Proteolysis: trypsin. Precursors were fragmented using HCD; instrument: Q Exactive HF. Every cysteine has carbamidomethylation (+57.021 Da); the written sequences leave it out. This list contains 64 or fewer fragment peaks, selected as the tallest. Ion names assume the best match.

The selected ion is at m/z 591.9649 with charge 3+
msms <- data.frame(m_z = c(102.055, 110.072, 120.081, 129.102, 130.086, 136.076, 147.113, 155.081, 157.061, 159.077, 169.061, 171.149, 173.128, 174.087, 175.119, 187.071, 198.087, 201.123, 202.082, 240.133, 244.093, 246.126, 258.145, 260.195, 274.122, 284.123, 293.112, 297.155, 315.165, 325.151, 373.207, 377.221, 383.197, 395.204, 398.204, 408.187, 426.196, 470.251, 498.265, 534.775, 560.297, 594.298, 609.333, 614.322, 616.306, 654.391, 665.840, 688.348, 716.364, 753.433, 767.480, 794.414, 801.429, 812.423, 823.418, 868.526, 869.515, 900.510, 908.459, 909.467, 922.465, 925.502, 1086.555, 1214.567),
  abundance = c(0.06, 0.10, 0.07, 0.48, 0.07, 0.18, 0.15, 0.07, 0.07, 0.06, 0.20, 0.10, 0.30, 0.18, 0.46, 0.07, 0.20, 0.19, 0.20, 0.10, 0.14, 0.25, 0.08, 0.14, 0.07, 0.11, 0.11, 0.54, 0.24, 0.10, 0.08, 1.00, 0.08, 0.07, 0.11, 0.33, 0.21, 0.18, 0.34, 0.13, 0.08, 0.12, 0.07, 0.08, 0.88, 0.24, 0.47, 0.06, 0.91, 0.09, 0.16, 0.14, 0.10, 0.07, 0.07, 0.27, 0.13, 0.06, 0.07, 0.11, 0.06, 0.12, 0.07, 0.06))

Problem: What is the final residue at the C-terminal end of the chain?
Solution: Arginine, i.e. R.

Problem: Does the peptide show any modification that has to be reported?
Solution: None to report.

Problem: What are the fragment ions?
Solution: 102.055 a1 | 136.076 Imm-Y | 159.077 a2 | 169.061 b2-H2O | 173.128 int(VT-CO) | 175.119 y1 | 187.071 b2 | 201.123 int(VT) | 240.133 int(GVT-H2O) | 244.093 b3 | 258.145 int(GVT) | 293.112 int(YE) | 315.165 int(GGVT) | 325.151 b4-H2O | 377.221 y6²⁺ | 426.196 b5-H2O | 470.251 y8²⁺ | 498.265 y4 | 534.775 y9²⁺ | 616.306 y10²⁺ | 665.840 y11²⁺ | 716.364 y12²⁺ | 753.433 y6 | 794.414 y14²⁺ | 922.465 y8-NH3 | 1214.567 y10-NH3

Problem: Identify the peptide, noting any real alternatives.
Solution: EGGVTVYEADVRPPER (very high, 99%)

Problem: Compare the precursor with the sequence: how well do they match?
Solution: The computed m/z is 591.9637; the error is therefore +2.0 ppm.

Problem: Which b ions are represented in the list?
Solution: b2 and b3.

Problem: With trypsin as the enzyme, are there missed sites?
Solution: Count: 0.